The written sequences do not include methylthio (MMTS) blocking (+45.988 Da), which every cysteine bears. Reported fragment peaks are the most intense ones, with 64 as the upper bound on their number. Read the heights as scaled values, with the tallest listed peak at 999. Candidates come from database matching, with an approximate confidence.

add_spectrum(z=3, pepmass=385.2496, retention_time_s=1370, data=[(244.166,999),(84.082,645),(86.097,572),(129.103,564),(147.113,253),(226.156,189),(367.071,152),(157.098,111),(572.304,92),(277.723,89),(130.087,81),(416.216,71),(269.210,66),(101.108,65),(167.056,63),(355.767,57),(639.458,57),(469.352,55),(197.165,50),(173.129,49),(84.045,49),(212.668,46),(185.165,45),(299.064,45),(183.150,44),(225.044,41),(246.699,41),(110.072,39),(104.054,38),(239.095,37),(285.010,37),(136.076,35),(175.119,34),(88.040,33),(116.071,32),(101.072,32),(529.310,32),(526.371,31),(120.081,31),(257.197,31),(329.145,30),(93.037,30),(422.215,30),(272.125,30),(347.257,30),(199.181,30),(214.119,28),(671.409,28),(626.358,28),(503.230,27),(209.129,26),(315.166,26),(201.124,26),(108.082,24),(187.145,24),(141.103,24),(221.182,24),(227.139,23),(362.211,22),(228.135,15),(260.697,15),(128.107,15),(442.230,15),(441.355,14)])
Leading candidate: KKVLLGVGDPK (confidence 99%)
Mods: none
Monoisotopic mass: 1152.7230 Da
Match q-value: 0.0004
Source protein: Nucleolar protein 56 (Nop56, Q9D6Z1)
Observed mass: 1152.727 Da
Order not shown by the fragments: V3-L4, G8-D9
Labelled peaks:
imm K-NH3 84.082
imm L/I 86.097
imm D 88.040
a1 101.108
b2++ 129.103
y1-NH3 130.087
y1 147.113
GV internal 157.098
GVG internal 214.119
y2-H2O 226.156
y2-NH3 227.139
y2 244.166
b2 257.197
VGD internal 272.125
GVGD internal 329.145
y4 416.216
a4 441.355
b4 469.352
y6 572.304
b6 639.458

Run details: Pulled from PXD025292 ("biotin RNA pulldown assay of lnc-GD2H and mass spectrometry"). Organism: Mus musculus. The sample: strain: C2C12; material: myoblast cell protein extract; treatment: biotinylated lnc-GD2H RNA pulldown; extract: streptavidin RNA pulldown, excised gel band. The peptides result from digestion with trypsin. The peptides were measured on Q Exactive.